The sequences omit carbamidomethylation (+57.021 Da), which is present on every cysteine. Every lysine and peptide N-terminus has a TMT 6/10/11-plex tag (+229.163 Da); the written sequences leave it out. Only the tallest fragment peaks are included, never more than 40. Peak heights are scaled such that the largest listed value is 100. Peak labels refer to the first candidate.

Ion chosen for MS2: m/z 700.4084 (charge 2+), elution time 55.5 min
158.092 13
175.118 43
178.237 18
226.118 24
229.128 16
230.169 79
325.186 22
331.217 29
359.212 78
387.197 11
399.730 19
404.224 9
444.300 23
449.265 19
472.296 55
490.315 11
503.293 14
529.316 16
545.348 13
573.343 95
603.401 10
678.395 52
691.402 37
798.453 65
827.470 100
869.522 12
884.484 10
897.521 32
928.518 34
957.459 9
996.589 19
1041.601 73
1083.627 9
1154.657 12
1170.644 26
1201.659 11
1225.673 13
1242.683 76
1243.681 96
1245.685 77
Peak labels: {"230.169": "whole tag", "359.212": "y3", "1041.601": "b8", "472.296": "y4", "175.118": "y1", "691.402": "p-H2O(2+)", "928.518": "b7", "897.521": "y8", "449.265": "y8(2+)", "996.589": "y9", "503.293": "b3", "1225.673": "b10", "158.092": "y1-NH3", "404.224": "b2", "1083.627": "y10"}
Match: SSVSPIQIPSR
Conf.: 99%
Modified residues: only the fixed ones
Precursor error: -0.8 ppm
Cleavages seen: 6 of 10
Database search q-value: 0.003
Organism: Felis catus

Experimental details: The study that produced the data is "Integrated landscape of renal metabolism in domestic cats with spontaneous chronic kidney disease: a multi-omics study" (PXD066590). Species of origin: Felis catus. Sample details: material: kidney cortex. Digestion was done with trypsin. Spectra were acquired on Orbitrap Fusion Lumos.